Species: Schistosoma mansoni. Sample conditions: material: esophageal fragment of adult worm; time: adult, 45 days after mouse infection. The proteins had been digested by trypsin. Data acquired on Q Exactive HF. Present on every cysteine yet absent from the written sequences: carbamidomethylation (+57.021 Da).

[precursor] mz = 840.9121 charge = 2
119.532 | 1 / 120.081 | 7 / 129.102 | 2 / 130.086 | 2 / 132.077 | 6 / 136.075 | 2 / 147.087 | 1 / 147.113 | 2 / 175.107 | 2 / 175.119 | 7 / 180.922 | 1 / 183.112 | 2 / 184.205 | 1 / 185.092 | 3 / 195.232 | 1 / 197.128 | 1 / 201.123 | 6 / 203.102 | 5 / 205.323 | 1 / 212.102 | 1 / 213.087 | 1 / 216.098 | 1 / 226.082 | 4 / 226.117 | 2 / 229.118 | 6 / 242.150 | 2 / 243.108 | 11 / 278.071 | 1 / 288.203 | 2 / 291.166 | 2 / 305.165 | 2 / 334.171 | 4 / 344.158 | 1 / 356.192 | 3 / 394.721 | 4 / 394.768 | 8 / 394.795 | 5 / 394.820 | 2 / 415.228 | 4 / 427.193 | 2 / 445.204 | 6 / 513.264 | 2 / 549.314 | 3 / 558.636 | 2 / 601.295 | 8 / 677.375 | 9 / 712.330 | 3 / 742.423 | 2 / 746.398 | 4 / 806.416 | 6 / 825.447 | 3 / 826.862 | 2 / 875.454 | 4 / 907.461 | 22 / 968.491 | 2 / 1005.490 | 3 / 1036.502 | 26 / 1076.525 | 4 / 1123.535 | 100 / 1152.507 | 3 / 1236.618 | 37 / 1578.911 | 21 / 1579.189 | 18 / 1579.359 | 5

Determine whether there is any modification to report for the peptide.
The answer is no.

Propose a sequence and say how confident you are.
TTNQLSETEQNFLR 99%

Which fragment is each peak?
1123.535 [y9], 1236.618 [y10], 1036.502 [y8], 907.461 [y7], 243.108 [int NQ], 677.375 [y5], 120.081 [Imm-F], 175.119 [y1], 806.416 [y6], 201.123 [int LS], 445.204 [b4], 203.102 [b2], 549.314 [y4], 356.192 [int NQL], 185.092 [b2-H2O], 288.203 [y2], 175.107 [a2], 427.193 [b4-H2O], 242.150 [int QL], 183.112 [int LS-H2O], 344.158 [int TNQ], 216.098 [int TN]

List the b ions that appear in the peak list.
b2 and b4.

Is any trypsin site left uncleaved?
No, none.

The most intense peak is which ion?
m/z 1123.535 is identified as y9, representing the last 9 residues (SETEQNFLR), charge 1+.